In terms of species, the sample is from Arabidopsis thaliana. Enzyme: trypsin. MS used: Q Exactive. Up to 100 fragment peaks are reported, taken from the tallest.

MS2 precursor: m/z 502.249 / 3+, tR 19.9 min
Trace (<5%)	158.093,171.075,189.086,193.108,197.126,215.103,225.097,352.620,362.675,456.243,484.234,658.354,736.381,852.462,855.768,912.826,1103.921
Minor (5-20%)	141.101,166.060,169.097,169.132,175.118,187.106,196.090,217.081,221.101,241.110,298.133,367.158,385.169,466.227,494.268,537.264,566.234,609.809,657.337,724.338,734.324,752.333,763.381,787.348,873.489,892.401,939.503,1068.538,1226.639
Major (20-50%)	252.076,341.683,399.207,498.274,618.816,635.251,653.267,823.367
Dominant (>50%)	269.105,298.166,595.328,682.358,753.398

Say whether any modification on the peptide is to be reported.
No, none to report.

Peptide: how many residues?
Number of residues: 14.

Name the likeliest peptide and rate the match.
- MHPAESVASPVSHR (prob. 0.99)

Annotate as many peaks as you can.
mz,ion
175.118,y1
399.207,y3
498.274,y4
595.328,y5
298.166,y5(2+)
682.358,y6
341.683,y6(2+)
753.398,y7
852.462,y8
939.503,y9
1068.538,y10
618.816,y12(2+)
269.105,b2
566.234,b5
653.267,b6
752.333,b7
823.367,b8
158.093,y1-NH3
609.809,y12-H2O(2+)
635.251,b6-H2O
734.324,b7-H2O
892.401,b9-H2O
241.110,a2
724.338,a7
141.101,int(PA-CO)
169.097,int(PA)
169.132,int(PV-CO)
187.106,int(SV)
189.086,int(ES-CO)
197.126,int(PV)
217.081,int(ES)
225.097,int(SH)
385.169,int(PAES)
484.234,int(PAESV)

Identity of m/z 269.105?
You are looking at b2 at m/z 269.105, which corresponds to the first 2 residues (MH), charge 1+.

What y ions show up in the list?
y1, y3, y4, y5, y6, y7, y8, y9, y10 and y12.

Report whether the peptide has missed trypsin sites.
No missed sites.

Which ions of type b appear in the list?
b2, b5, b6, b7 and b8.